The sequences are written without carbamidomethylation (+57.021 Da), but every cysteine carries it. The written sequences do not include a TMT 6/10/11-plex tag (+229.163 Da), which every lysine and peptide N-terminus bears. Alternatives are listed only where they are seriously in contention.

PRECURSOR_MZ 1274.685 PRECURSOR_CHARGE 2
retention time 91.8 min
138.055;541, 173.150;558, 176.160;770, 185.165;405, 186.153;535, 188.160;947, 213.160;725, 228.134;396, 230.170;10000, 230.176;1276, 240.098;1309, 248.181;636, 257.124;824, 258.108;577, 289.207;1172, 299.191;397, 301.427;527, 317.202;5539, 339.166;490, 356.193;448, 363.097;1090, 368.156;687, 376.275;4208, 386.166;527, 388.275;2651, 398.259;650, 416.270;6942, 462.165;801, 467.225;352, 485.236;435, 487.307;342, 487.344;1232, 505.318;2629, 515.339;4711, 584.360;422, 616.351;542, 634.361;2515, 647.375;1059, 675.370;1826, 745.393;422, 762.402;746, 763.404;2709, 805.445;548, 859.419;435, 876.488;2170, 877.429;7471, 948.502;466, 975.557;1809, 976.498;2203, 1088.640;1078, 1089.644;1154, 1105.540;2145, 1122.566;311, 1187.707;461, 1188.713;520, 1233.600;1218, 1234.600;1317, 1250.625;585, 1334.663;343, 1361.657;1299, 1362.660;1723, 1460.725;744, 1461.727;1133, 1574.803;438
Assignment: SVVCSDVEQQVIVIEEEK (99%)
PTMs: only the fixed ones
Elemental formula: C104[13C]8H188N24[15N]2O38S
Intensity explained: 90%
Source protein: Probable ATP-dependent RNA helicase DDX46 (Ddx46, Q569Z5)
Species: Mus musculus
Precursor neutral mass: 2547.355 Da
Residues whose order the peaks leave open: none
Peak annotations: 185.165: int. VI-CO; 213.160: int. VI; 228.134: int. QV; 230.170: whole tag; 240.098: int. EQ-H2O; 257.124: int. QQ; 258.108: int. EQ; 289.207: a1; 317.202: b1; 356.193: int. QQV; 363.097: int. CSD; 368.156: int. EQQ-H2O; 376.275: y1; 386.166: int. EQQ; 388.275: a2; 398.259: b2-H2O; 416.270: b2; 462.165: int. VCSD; 485.236: int. VEQQ; 487.307: y2-H2O; 487.344: a3; 505.318: y2; 515.339: b3; 616.351: y3-H2O; 634.361: y3; 647.375: a4; 675.370: b4; 745.393: y4-H2O; 762.402: b5; 763.404: y4; 859.419: b6-H2O; 876.488: y5; 877.429: b6; 948.502: a7; 975.557: y6; 976.498: b7; 1088.640: y7; 1089.644: y7 M+1; 1105.540: b8; 1187.707: y8; 1188.713: y8 M+1; 1233.600: b9; 1234.600: b9 M+1; 1361.657: b10; 1362.660: b10 M+1; 1460.725: b11; 1461.727: b11 M+1

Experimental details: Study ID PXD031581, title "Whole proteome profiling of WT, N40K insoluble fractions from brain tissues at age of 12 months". Biological source: Mus musculus. Recorded for this sample: run type: fraction series; material: hippocampus; time: 12 months of age; extract: RIPA-insoluble fraction (8 M urea, 2% SDS); tmt mix: wild type and N40K transgenic; fraction: 28. Digestion of the proteins employed trypsin. Recorded with HCD fragmentation (instrument: Q Exactive HF).